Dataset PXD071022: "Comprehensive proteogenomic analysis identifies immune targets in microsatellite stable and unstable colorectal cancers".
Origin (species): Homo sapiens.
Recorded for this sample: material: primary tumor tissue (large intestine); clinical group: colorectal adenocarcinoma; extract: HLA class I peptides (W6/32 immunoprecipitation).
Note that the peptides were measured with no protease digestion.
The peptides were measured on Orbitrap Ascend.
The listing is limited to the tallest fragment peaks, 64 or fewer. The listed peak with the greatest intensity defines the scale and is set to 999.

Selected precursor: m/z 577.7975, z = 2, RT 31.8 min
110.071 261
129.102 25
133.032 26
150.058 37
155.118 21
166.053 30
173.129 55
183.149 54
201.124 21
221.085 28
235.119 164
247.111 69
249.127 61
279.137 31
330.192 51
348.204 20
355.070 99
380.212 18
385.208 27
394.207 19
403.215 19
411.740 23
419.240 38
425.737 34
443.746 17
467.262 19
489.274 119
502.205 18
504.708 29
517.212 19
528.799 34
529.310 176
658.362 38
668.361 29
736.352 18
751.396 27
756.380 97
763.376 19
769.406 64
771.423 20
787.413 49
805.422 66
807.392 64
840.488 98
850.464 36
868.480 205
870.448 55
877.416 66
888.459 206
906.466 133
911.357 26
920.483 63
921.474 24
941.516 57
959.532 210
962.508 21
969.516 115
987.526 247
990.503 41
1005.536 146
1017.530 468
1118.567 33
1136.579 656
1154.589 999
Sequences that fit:
1) HPIAKEETVM: confident
Molecular formula: C50H83N13O16S | Explained intensity: 53% | Protein match: Versican core protein (VCAN, P13611) | Protein positions: 1946-1955 | Neutral mass: 1153.580 Da | Order taken from the database: K5-E7
Peak annotations: imm(H) (110.07) | y1 (150.06) | b2 (235.12) | y2 (249.13) | b3-H2O (330.19) | b3 (348.20) | b7-H2O++ (394.21) | b7++ (403.22) | b4 (419.24) | b6-H2O (658.36) | int(PIAKEE) (668.36) | y6 (736.35) | b7-H2O (787.41) | b7 (805.42) | y7 (807.39) | b8-H2O (888.46) | b8 (906.47) | y8 (920.48) | b9-H2O (987.53) | b9 (1005.54) | y9 (1017.53) | precursor (1154.59)